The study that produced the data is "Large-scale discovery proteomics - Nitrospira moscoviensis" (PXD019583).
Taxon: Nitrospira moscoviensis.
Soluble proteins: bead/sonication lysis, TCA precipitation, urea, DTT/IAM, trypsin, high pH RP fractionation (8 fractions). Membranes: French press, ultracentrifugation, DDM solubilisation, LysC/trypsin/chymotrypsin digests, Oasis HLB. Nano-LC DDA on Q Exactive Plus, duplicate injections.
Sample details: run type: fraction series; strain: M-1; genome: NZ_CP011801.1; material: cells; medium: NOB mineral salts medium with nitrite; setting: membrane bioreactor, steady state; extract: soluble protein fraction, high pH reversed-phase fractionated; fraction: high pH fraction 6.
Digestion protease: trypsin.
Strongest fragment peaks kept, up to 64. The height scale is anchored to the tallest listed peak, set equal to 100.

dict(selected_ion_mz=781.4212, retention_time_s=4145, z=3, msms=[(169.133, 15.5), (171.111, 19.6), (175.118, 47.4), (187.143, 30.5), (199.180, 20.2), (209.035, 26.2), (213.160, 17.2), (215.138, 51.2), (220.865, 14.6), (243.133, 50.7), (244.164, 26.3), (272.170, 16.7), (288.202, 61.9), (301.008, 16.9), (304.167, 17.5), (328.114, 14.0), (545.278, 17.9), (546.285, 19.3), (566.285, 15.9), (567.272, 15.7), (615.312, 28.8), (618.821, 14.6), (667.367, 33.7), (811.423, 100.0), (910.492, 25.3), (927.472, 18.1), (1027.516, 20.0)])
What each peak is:
ion	m/z
y1 +R	175.118
y2 +L	288.202
y5 +PDD	615.312
y7 +PV	811.423
y8 +V	910.492
b2 +IE	243.133
a2	215.138
int IG	171.111
int PDD	328.114
What it could be:
- IEIGITHPTYHAVVPVPDDLR (0.90)
PTMs: none
Molecular formula: C107H168N28O31
Mass error: -0.5 ppm
Intensity explained: 53%
Backbone bonds with an ion: 6 of 20
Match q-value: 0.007
Protein match: DUF3501 family protein (NITMOv2_3016, A0A0K2GFQ6)
Position in protein: 165-185
Measured neutral mass: 2341.242 Da
Order not fixed by the main ion series: I1-E2, I3-V13, P15-V16, P17-D19